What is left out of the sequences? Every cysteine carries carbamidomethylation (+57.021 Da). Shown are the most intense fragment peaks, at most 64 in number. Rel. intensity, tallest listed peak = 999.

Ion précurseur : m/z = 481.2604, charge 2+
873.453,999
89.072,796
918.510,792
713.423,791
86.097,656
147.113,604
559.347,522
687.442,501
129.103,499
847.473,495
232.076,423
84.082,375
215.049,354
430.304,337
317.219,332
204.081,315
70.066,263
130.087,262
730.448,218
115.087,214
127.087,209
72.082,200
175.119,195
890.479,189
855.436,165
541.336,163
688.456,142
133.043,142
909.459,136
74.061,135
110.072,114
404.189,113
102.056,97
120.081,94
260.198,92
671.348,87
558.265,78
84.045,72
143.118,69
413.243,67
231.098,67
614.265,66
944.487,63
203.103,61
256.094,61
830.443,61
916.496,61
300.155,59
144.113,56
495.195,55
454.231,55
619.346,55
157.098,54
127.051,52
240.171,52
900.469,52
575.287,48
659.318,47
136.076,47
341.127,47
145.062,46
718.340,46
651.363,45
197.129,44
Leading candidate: ACK[Carbamyl]ELGIK
Assignment confidence: probable
Elemental formula: C40H72N12O13S | Backbone bonds with an ion: 7 of 7 | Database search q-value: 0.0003 | Order taken from the database: none
Matched peaks: imm E-H2O at 84.045, imm K-NH3 at 84.082, imm L/I at 86.097, imm E at 102.056, y1-H2O at 129.103, y1-NH3 at 130.087, imm C(cam) at 133.043, y1 at 147.113, a2 at 204.081, b2 at 232.076, y2 at 260.198, internal-ELG at 300.155, y3 at 317.219, internal-ELGI at 413.243, y4 at 430.304, y5-H2O at 541.336, y5 at 559.347, y6-NH3 at 713.423, y6 at 730.448, y7-NH3 at 873.453, y7 at 890.479

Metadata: Taxon: Enterobacter cloacae. Sample details: strain: ATCC 23355; material: cell lysate; extract: streptavidin enrichment of click-labelled proteins. The digesting enzyme was trypsin. MS used: Q Exactive Plus. The peak lists were processed by MaxQuant, which moves fragments of known charge to their 1+ m/z.